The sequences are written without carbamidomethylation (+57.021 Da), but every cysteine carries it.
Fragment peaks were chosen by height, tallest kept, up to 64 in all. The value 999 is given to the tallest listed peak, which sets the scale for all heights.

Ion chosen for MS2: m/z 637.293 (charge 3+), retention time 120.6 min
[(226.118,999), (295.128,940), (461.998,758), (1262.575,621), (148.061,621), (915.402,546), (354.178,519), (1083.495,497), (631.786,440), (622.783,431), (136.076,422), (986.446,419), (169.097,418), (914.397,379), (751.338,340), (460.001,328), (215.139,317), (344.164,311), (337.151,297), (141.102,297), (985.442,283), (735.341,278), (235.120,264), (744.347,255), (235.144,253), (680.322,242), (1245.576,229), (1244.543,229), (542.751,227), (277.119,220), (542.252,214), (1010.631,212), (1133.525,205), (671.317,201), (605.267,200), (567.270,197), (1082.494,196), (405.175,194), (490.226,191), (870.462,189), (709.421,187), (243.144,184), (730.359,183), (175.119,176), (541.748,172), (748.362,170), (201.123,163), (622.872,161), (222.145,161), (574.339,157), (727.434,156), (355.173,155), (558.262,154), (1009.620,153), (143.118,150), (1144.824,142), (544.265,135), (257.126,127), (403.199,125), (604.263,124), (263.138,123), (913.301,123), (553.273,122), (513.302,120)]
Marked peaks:
* 148.061 = y1 +E
* 295.128 = y2 +F
* 986.446 = b8
* 1133.525 = b9 +F
* 567.270 = b9^2
* 1262.575 = b10 +E
* 631.786 = b10^2
* 680.322 = b11^2 +P
* 744.347 = b12^2 +Q
* 277.119 = y2-H2O
* 405.175 = y3-H2O
* 748.362 = b6-H2O
* 403.199 = b7-H2O^2
* 558.262 = b9-H2O^2
* 1244.543 = b10-H2O
* 622.783 = b10-H2O^2
* 671.317 = b11-H2O^2
* 735.341 = b12-H2O^2
* 215.139 = a2
* 354.178 = internal PQQ
* 136.076 = immonium Y
Peptide call: ELKEEHGYFEPQQFE (prob. 99%)
PTMs: none; Formula: C87H120N20O29; Calculated monoisotopic mass: 1908.8530 Da; Cleavages seen: 7 of 14; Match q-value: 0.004; Species: Staphylococcus aureus; Measured neutral mass: 1908.857 Da; Stretches of unproven order: E1-Y8

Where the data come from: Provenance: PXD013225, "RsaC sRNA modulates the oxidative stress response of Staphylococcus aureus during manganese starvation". Species of origin: Staphylococcus aureus. Sample conditions: material: cytoplasmic proteins; method: label-free nanoLC-MS/MS. The sample was digested using trypsin.